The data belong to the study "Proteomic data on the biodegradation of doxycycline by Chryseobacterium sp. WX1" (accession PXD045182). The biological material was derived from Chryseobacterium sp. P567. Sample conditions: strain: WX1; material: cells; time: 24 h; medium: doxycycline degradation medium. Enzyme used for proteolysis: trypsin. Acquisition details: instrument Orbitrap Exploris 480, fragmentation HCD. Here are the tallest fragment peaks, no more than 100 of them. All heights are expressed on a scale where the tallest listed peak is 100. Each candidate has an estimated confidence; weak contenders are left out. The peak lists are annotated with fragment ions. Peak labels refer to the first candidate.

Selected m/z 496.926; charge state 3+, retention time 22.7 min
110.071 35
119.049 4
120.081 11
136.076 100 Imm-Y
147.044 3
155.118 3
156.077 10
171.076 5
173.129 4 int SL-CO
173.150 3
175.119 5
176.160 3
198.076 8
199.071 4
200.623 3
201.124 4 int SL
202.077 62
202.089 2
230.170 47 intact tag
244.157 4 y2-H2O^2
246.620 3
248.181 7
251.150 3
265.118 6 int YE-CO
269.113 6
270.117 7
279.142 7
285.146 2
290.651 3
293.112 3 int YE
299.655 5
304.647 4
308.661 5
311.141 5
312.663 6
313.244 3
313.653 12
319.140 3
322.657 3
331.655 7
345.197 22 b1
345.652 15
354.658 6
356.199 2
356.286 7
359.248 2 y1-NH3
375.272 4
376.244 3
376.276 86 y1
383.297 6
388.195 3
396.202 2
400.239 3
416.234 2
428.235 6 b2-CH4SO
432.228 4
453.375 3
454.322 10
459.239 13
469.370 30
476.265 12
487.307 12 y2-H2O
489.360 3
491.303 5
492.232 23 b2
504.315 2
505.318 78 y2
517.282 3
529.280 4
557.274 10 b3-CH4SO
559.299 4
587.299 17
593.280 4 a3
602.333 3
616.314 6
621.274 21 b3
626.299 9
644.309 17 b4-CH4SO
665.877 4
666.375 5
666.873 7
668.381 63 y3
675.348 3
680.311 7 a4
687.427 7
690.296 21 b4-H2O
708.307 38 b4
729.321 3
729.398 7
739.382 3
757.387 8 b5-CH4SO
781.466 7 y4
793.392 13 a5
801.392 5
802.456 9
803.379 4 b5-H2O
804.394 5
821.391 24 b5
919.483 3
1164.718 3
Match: [TMT6plex]-DM[Oxidation]ESLYEK[TMT6plex] (very strong)
Elemental formula: C59[13C]8H107N11[15N]2O22S
Calculated monoisotopic mass: 1487.7583 Da
Explained intensity: 56%
Cleavages seen: 7 of 7
Measured neutral mass: 1487.756 Da